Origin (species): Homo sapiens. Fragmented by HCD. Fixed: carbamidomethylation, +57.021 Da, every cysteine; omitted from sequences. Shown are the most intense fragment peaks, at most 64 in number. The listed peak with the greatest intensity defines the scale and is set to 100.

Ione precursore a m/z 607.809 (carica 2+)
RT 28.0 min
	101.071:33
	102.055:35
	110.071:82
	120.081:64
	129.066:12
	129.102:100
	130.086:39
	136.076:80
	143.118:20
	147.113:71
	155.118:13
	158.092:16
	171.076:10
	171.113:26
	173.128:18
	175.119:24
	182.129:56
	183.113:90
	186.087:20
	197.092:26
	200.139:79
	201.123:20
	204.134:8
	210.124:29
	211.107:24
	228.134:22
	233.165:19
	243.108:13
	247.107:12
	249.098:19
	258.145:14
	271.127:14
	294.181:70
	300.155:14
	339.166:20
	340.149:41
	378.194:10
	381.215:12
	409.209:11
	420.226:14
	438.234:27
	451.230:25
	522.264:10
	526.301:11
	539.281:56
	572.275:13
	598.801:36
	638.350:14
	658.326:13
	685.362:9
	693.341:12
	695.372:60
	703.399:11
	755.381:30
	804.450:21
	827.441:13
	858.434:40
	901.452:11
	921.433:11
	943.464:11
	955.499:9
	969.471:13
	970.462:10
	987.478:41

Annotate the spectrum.
y1 +K (147.113); y2 +F (294.181); y3 +S (381.215); y4 +G (438.234); y5 +T (539.281); y6 +V (638.350); y7 +G (695.372); y8 +Y (858.434); y9 +E (987.478); b2 +QV (228.134); b9 (921.433); y1-18 (129.102); y1-17 (130.086); y4-18 (420.226); y9-18 (969.471); b2-18 (210.124); b2-17 (211.107); b3-18 (339.166); b3-17 (340.149); a1 (101.071); a2 (200.139); prec-18^2 (598.801); internal VT-28 (173.128); internal VT-18 (183.113); internal VT (201.123); internal GVT (258.145); imm E (102.055); imm F (120.081); imm Y (136.076)

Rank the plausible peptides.
QVEYGVTGSFK
ID confidence: confident, 99%
Lower-ranked matches: none in contention

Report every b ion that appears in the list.
b2 and b9.

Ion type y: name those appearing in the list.
y1, y2, y3, y4, y5, y6, y7, y8 and y9.

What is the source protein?
Phosphatidylinositol 4-phosphate 3-kinase C2 domain-containing subunit alpha (PIK3C2A, O00443), residues 1197 to 1207.